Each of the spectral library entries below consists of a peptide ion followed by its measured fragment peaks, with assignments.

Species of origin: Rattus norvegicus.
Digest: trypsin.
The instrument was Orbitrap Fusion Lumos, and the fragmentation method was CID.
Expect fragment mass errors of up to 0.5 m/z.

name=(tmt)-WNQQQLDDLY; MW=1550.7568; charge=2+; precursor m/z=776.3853
295.20 2 y2
344.17 5
376.21 2
410.04 2
416.24 2 b1
457.45 5
472.20 3
500.24 2
507.16 2 y4-H2O
514.31 20
525.16 3 y4
530.14 2
571.81 10
592.27 3
598.30 2
600.36 2
605.93 2
620.55 9
629.34 94
630.39 2
636.06 2
638.30 5 y5
645.80 4
646.70 2
653.52 5
658.29 7 b3
663.13 7
671.87 16
676.48 8
677.35 12
678.27 3
679.33 2
682.73 2
684.08 2
685.13 2
685.88 100
689.53 2
693.70 3
702.49 2
704.03 2
706.33 2
710.60 2
715.66 5
718.09 2
719.16 2
719.92 6
721.22 3
722.92 2
726.29 3
731.59 3
736.57 2
740.49 2
744.36 2
745.30 2
746.38 5
748.62 2
754.96 3
755.80 2
758.51 10 a4
759.60 4
760.32 2
762.39 2
764.37 10
765.26 4
766.37 4
767.41 12 parent-H2O++
786.38 8 b4
803.75 3
821.39 1
835.37 2
860.73 2
868.31 2
873.39 2
874.45 4
875.47 7
876.49 6
894.46 3 y7
895.65 2 y7 isotope
896.46 3 b5-H2O
914.54 15 b5
920.50 4
942.32 3
952.83 9
953.59 4
976.40 4
1004.61 2
1010.51 5 b6-NH3
1011.70 2 b6-NH3 isotope
1021.77 2
1022.50 2 y8
1027.54 15 b6
1035.37 2
1054.14 3
1081.70 2
1088.66 2
1097.80 5
1136.57 3 y9
1142.56 8 b7
1257.65 24 b8
1289.70 2
Conf.: high, 99%

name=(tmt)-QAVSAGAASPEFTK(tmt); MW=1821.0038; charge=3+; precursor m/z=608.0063
227.07 4
358.16 3 b1
372.27 7
374.17 4
376.25 30 y1
377.16 4
407.71 27 b7++
416.63 8
425.88 100 y5++
430.17 5
431.30 4
437.16 4
443.15 48 b8++
443.77 11
445.03 4
460.23 6
463.58 4
469.20 26 y6++
469.91 3
472.05 5
472.88 12
475.24 7
476.23 3
477.42 30 y2
478.37 7 y2 isotope
486.15 4
486.82 87 b9++
491.30 5
492.51 4
493.81 9
495.88 10 y7-H2O++
504.81 8 y7++
515.64 10
526.30 19 b10-H2O++
528.41 12 b3
529.35 4 b3 isotope
531.31 7
534.05 12
534.82 3
540.62 3
545.33 5
547.25 4
550.36 12
557.74 5
559.18 10
560.01 4
562.38 4
571.43 4
574.37 4
575.96 11
579.97 3
586.33 35
587.15 16
589.95 4
590.96 11 b11-H2O++
592.11 23
593.06 4
596.07 41
597.35 6 b4-H2O
598.90 26
599.99 8
601.98 55 parent-H2O+++
624.36 18 y3
633.34 7
634.09 4
644.49 3
664.47 7
666.47 4
673.44 22 b12++
674.28 4
685.24 4
709.90 5
714.68 7
715.42 4
723.13 5
724.00 32 b13++
729.09 6
743.42 6 b6
750.22 8
750.97 10
753.41 8 y4
758.00 4
758.86 4
785.45 8
814.43 10 b7
829.20 6
832.29 15
833.24 8
850.46 69 y5
851.45 15 y5 isotope
873.57 6
878.36 4
885.47 21 b8
886.46 5 b8 isotope
937.51 14 y6
938.51 4 y6 isotope
972.48 54 b9
973.47 14 b9 isotope
1056.58 7
1057.61 5
Conf.: high, 99%